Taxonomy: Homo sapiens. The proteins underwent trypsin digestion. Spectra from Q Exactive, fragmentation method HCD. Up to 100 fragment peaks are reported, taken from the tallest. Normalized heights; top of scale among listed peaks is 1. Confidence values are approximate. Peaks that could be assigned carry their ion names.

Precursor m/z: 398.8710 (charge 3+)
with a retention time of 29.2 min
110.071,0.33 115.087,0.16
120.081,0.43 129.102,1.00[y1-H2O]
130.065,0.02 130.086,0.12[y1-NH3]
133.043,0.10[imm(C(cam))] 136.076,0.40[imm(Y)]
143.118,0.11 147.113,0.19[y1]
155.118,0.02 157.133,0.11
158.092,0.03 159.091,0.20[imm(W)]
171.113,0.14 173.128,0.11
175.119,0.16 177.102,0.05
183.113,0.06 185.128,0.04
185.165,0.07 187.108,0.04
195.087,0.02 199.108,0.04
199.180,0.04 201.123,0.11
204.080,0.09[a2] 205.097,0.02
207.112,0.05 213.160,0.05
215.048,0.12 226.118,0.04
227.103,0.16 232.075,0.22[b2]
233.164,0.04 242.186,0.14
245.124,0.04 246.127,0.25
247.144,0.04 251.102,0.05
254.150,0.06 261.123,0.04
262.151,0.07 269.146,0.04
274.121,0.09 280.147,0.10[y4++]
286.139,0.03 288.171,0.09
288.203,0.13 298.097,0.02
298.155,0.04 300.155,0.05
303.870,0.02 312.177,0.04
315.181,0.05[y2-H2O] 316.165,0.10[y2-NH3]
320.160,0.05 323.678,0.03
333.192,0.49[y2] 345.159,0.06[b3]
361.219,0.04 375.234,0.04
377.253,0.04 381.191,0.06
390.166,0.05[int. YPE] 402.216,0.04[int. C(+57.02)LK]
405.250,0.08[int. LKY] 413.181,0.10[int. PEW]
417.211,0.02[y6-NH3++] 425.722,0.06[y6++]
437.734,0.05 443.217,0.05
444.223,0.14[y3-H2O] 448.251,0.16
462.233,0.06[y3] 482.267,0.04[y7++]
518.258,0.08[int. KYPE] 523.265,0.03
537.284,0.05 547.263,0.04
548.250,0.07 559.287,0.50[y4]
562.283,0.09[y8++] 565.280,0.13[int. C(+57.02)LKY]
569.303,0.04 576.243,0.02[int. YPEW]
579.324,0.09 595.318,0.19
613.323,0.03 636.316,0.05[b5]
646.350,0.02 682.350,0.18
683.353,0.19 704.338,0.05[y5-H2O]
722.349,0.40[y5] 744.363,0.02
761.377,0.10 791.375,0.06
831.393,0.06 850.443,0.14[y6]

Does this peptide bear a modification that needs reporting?
Yes, the peptide is modified: carbamidomethylation on C2.

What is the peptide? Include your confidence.
AC(+57.02)LKYPEWK
Assignment confidence: near certain
Other contenders: n/a
Probable second peptide in the scan: ALDYC(+57.02)HSMGIMHR/4 at m/z 398.43, with y1 175.119, b2 185.128, b3 300.155, y2 312.177, y3 443.217, y5 613.323, y6 744.363, y7 831.393